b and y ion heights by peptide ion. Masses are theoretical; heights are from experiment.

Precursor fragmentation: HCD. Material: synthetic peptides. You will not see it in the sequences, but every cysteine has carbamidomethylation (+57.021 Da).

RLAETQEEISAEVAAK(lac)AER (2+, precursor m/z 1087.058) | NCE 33
175.12 100 y1
470.27 17 b4
699.38 16 b6
816.46 30 y7
828.42 30 b7
957.46 42 b8
1070.55 25 b9
1103.57 20 y10
1216.65 32 y11
1345.70 43 y12
1357.66 30 b12
1474.74 17 y13
1598.80 28 b15
1903.92 19 y17
1999.00 21 b18

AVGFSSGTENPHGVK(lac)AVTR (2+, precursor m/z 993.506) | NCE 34
171.11 28 b2
175.12 47 y1
228.13 22 b3
549.27 62 b6
802.48 52 y7
806.41 19 y15++
1036.59 100 y9
1150.63 38 y10

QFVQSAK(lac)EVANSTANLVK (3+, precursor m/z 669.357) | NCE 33
147.11 35 y1
246.18 22 y2
276.13 19 b2
359.27 7 y3
375.20 20 b3
431.23 21 b7++
473.31 14 y4
495.75 7 b8++
503.26 15 b4
544.35 21 y5
590.29 11 b5
645.39 25 y6
661.33 30 b6
732.43 50 y7
846.47 86 y8
861.45 21 b7
917.51 100 y9
990.49 30 b8
1016.57 28 y10
1145.62 16 y11

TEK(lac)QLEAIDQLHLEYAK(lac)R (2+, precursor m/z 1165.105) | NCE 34
175.12 81 y1
231.10 18 b2
375.24 29 y2
431.21 100 b3
446.27 30 y3
559.27 44 b4
609.34 75 y4
672.36 23 b5
672.85 6 y10++
738.38 60 y5
801.40 19 b6
851.46 69 y6
872.44 19 b7
942.47 8 b15++
988.52 86 y7
1101.61 33 y8
1229.66 68 y9
1344.69 75 y10
1457.77 35 y11
1528.81 55 y12
1657.85 25 y13
1770.94 10 y14

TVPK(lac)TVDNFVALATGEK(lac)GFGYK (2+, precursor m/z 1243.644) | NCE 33
147.11 8 y1
201.12 9 b2
298.18 100 b3
310.18 8 y2
367.20 25 y3
498.29 27 b4
514.27 23 y4
571.29 54 y5
599.34 1 b5
771.40 47 y6
813.44 1 b7
900.45 10 y7
927.48 3 b8
957.47 48 y8
1058.52 58 y9
1074.55 2 b9
1129.55 70 y10
1143.59 6 y20++
1242.64 45 y11
1244.65 4 b11
1313.67 76 y12
1412.74 37 y13
1559.81 15 y14
1673.85 13 y15
1788.88 14 y16
1887.95 7 y17
1989.00 8 y18

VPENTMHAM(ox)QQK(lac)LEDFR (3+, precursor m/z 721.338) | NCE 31
175.12 74 y1
197.13 21 b2
219.11 7 y3++
322.19 100 y2
437.21 5 y3
440.21 7 b4
440.70 15 b8++
541.26 1 b5
566.26 27 y4
568.29 3 y8++
578.25 6 b10++
677.33 2 y10++
679.34 33 y5
742.34 14 b12++
809.36 3 b7
861.90 5 y13++
863.40 3 b14++
879.46 18 y6
918.92 5 y14++
920.91 4 b15++
983.44 33 y15++
1007.52 13 y7
1031.97 15 y16++
1135.57 8 y8
1155.49 1 b10
1353.65 2 y10

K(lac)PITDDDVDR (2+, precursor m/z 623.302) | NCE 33
175.12 26 y1
290.15 2 y2
298.18 19 b2
389.21 17 y3
411.26 41 b3
418.18 1 y7++
474.72 1 y8++
504.24 13 y4
512.31 3 b4
523.24 31 y9++
619.27 18 y5
627.33 2 b5
734.30 22 y6
742.36 1 b6
835.34 100 y7
857.39 3 b7
948.43 60 y8
956.46 1 b8
1045.48 79 y9
1071.48 2 b9

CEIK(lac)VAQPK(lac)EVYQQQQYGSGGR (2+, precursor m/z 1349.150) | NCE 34
175.12 9 y1
289.16 9 y3
376.19 5 y4
433.22 25 y5
596.28 23 y6
724.34 12 y7
852.40 21 y8
980.45 18 y9
1108.51 15 y10
1271.58 37 y11
1370.64 19 y12
1499.69 13 y13
1699.80 7 y14
1796.86 100 y15
1924.91 9 y16
1995.95 24 y17

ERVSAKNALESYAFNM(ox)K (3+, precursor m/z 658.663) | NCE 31
147.11 41 y1
294.15 22 y2
395.18 2 y6++
408.19 38 y3
438.70 2 y7++
485.28 14 b9++
549.80 1 b10++
555.26 57 y4
626.30 57 y5
652.30 1 y11++
710.36 3 b13++
716.35 1 y12++
789.36 31 y6
795.39 7 y14++
844.92 1 y15++
876.39 100 y7
1005.43 77 y8
1118.52 34 y9
1189.56 2 y10

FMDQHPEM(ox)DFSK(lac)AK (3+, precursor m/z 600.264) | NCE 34
147.11 88 y1
218.15 42 y2
279.12 8 b2
330.13 28 b5++
418.27 23 y3
505.30 27 y4
570.77 19 y9++
639.30 18 y10++
652.37 25 y5
760.84 24 y12++
767.39 25 y6
826.36 25 y13++
1043.47 13 y8
1140.52 100 y9

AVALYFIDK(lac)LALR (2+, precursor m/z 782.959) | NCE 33
171.11 45 b2
175.12 18 y1
242.15 76 b3
288.20 9 y2
355.23 13 b4
359.24 13 y3
450.78 1 y7++
472.32 9 y4
518.30 3 b5
665.37 2 b6
672.44 31 y5
787.47 42 y6
900.55 49 y7
1047.62 100 y8
1210.68 95 y9
1323.77 18 y10
1394.80 20 y11